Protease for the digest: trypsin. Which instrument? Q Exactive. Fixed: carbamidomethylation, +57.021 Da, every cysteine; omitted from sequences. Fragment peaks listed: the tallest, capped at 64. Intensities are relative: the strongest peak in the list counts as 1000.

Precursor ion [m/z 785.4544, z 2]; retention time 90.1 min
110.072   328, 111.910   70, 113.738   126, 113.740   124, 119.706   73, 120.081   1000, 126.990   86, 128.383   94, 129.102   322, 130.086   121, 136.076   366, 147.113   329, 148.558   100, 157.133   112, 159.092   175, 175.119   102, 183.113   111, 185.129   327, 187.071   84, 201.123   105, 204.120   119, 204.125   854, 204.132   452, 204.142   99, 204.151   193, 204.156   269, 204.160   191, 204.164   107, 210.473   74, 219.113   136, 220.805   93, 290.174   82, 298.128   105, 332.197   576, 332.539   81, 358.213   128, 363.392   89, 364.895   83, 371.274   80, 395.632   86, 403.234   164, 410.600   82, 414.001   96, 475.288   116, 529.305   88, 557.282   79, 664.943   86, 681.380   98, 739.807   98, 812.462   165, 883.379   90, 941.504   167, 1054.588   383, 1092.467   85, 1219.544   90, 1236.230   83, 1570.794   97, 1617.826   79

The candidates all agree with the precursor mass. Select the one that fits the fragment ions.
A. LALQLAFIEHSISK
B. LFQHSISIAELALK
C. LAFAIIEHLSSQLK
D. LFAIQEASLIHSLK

Candidate C. For the b and y ions, the match counts are 2 for A, 1 for B, 8 for C and 2 for D.

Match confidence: 0.99
Annotated peaks:
147.11 → y1
475.29 → y4
812.46 → y7
941.50 → y8
1054.59 → y9
185.13 → b2
332.20 → b3
403.23 → b4
129.10 → y1-H2O
130.09 → y1-NH3
157.13 → a2
110.07 → imm(H)
120.08 → imm(F)